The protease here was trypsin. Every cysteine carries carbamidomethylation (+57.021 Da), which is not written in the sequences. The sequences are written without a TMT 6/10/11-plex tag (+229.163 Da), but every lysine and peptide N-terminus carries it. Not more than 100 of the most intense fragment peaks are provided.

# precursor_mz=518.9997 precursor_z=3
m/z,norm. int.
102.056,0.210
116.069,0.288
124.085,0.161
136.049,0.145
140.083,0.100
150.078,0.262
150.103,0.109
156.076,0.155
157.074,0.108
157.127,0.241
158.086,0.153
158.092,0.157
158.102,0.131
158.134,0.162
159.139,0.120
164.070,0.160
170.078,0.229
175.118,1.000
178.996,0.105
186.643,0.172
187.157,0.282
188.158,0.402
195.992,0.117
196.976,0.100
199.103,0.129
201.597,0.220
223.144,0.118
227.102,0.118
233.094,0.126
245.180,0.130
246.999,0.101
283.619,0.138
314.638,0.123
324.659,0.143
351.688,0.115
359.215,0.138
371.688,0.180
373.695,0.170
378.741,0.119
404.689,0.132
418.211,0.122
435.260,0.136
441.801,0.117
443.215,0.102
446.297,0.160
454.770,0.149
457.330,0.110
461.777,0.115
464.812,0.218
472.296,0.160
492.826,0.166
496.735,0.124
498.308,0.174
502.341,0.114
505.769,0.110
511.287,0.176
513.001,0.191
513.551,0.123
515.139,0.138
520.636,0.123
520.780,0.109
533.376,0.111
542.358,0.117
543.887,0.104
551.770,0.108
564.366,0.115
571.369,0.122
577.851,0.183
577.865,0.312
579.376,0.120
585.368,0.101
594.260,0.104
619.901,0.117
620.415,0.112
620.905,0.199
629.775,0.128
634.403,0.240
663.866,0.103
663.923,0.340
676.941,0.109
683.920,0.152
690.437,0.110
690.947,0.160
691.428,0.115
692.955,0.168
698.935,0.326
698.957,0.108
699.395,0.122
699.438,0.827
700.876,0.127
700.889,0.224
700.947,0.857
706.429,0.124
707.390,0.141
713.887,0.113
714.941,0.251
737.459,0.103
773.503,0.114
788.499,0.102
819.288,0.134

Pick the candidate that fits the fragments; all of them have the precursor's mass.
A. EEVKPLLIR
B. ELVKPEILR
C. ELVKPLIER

Answer: B
Ion types: b and y; matched: 5 for A, 10 for B and 8 for C.

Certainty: confident, 98%
Ion assignments: 175.118 is y1; 577.865 is b6 2+; 634.403 is b7 2+; 464.812 is b4 2+; 102.056 is E immonium; 513.001 is parent-H2O 3+; 492.826 is y6 2+; 472.296 is b2; 690.947 is b8 2+; 158.092 is y1-NH3; 359.215 is b1; 571.369 is b3; 542.358 is y7 2+